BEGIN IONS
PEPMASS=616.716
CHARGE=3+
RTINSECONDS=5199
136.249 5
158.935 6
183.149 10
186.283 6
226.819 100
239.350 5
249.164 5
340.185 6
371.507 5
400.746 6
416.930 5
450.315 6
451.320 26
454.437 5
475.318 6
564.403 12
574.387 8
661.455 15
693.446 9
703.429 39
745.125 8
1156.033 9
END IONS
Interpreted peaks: 340.19 (int(EPL)) | 451.32 (y1) | 475.32 (b2) | 564.40 (y2) | 574.39 (b3) | 693.45 (y3) | 703.43 (b4)
Peptide: (tmtpro)-GLVEPLELELK(tmtpro) [firm, 99%]
PTMs: a TMTpro tag on the N-terminus and a TMTpro tag on K11 | Calculated monoisotopic mass: 1847.1265 Da | Cleavages seen: 6 of 10 | Order taken from the database: G1-L2, P5-L8

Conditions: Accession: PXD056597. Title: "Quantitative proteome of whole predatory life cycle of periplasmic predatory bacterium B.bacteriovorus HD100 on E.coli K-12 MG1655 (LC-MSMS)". Sample from Bdellovibrio bacteriovorus HD100. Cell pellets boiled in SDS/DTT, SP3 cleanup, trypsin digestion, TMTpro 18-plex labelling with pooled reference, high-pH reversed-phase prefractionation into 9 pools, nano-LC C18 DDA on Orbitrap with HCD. Sample details: strain: HD100 and K-12 MG1655; material: cell pellet; genotype: wild type; medium: Ca/HEPES buffer. Enzyme used for proteolysis: trypsin. Measurements were performed with Orbitrap Fusion Lumos as the instrument.